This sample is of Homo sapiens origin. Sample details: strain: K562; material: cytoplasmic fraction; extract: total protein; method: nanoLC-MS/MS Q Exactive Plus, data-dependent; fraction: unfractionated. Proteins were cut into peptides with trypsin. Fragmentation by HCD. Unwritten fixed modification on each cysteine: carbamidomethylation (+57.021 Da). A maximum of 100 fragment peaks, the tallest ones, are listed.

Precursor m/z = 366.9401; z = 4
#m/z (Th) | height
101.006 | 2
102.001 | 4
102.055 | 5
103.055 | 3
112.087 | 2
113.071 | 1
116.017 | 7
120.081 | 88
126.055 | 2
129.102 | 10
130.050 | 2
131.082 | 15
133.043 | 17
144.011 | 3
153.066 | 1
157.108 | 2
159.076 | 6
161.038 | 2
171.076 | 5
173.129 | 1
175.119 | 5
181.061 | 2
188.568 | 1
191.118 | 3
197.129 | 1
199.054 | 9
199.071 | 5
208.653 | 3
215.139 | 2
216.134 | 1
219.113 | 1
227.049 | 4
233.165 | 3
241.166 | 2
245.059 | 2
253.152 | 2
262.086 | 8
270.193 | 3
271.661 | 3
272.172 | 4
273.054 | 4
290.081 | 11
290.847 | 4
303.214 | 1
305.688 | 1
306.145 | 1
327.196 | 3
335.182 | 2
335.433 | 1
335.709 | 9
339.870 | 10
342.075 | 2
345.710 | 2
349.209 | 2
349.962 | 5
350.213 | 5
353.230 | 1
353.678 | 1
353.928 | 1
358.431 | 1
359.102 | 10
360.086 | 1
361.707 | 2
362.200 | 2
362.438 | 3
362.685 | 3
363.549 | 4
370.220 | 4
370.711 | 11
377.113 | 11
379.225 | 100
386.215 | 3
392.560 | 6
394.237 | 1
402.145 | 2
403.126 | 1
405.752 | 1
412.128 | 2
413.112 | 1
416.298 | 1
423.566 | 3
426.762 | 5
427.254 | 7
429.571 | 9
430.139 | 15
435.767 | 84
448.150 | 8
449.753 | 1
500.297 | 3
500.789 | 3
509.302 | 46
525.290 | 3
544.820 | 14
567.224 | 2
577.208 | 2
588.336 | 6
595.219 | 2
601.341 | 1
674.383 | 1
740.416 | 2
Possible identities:
#1 CESAFLSKRNPR: 99%
Molecular formula: C61H101N21O19S; Monoisotopic mass: 1463.7303 Da; Mass error: +0.7 ppm; Intensity explained: 80%; Bond coverage: 10 of 11; Residues the ladder does not order: C1-E2
Identified fragments: {"immonium E": 102.055, "immonium R-NH3": 112.087, "immonium F": 120.081, "int. SA-CO": 131.082, "a1": 133.043, "y1-H2O": 157.108, "int. SA": 159.076, "y1": 175.119, "int. AF-CO": 191.118, "int. SK": 216.134, "int. AF": 219.113, "y6^3": 253.152, "a2": 262.086, "y4^2": 271.661, "y2": 272.172, "b2": 290.081, "y7^3": 290.847, "int. SAF": 306.145, "y5-NH3^2": 327.196, "y5^2": 335.709, "y8^3": 339.870, "b3-H2O": 359.102, "parent-H2O^4": 362.438, "parent-NH3^4": 362.685, "y9^3": 363.549, "y6-H2O^2": 370.220, "y6-NH3^2": 370.711, "b3": 377.113, "y6^2": 379.225, "y3": 386.215, "y10^3": 392.560, "y7-H2O^2": 426.762, "y7-NH3^2": 427.254, "b4-H2O": 430.139, "y7^2": 435.767, "b4": 448.150, "y8-H2O^2": 500.297, "y8-NH3^2": 500.789, "y8^2": 509.302, "y4-NH3": 525.290, "y9^2": 544.820, "a5": 567.224, "b5-H2O": 577.208, "y10^2": 588.336, "b5": 595.219, "y6-NH3": 740.416}